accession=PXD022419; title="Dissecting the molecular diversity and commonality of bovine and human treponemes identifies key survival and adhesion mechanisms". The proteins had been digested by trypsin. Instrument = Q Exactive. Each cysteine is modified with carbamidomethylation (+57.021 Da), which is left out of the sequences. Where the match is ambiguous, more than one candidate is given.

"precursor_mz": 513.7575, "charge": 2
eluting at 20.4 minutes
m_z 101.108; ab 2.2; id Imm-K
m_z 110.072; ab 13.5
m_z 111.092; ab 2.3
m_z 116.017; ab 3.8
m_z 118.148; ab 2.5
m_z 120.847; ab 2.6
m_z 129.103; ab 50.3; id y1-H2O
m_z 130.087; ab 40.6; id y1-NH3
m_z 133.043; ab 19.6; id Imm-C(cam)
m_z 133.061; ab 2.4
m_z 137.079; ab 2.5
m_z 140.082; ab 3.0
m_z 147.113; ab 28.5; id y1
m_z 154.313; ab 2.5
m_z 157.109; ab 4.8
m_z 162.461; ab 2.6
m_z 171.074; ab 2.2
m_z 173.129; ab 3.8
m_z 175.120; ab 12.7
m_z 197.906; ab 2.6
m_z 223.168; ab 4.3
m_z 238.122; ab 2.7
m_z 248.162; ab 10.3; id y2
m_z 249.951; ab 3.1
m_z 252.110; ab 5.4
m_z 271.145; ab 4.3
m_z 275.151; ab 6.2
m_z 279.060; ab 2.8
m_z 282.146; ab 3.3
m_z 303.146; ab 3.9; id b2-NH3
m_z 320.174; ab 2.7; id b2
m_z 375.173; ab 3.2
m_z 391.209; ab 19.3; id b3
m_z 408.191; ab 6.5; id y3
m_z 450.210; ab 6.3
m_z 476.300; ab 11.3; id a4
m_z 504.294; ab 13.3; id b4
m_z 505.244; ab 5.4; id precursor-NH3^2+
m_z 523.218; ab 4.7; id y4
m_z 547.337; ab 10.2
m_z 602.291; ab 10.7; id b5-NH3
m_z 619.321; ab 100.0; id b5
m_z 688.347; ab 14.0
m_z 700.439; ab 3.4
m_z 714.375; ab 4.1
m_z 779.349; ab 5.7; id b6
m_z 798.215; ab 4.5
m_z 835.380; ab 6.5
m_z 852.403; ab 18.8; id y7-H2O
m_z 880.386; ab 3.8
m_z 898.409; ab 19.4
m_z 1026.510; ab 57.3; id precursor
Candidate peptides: {"RYAIDCTK": 0.99}
Modifications: only the fixed ones; Formula: C43H71N13O14S; Calculated mass: 1025.4964 Da; Explained intensity: 71%; Observed mass: 1025.500 Da